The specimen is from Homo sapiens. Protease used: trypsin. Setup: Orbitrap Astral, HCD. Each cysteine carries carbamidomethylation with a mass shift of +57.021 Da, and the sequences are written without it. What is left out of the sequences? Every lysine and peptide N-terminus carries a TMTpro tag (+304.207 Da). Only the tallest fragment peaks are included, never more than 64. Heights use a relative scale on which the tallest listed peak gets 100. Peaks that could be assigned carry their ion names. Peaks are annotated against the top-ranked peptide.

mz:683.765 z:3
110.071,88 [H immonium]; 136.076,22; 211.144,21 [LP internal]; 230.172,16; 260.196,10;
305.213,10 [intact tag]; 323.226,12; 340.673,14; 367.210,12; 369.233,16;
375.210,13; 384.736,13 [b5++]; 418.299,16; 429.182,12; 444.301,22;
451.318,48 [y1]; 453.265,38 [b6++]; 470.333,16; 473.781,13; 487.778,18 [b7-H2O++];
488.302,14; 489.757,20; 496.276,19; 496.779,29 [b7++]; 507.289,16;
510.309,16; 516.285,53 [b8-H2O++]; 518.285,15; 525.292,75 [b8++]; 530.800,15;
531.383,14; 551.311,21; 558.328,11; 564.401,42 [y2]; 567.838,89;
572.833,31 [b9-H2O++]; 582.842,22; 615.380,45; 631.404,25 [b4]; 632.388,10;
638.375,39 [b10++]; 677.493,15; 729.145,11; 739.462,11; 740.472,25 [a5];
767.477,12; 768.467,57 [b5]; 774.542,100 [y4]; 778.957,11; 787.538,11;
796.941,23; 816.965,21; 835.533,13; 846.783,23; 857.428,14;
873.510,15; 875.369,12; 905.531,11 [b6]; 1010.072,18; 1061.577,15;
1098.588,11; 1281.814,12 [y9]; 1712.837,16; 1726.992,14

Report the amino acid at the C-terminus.
Lysine, symbol K.

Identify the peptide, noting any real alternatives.
GLGVHHSGILPILK
Probability: 98%

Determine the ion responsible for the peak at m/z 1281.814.
m/z 1281.814 is assigned as y9, that is, the last 9 residues (HSGILPILK), charge 1+.

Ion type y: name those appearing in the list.
y1, y2, y4 and y9.

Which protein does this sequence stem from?
Superkiller complex protein 2 (SKIC2, Q15477), residues 631 to 644.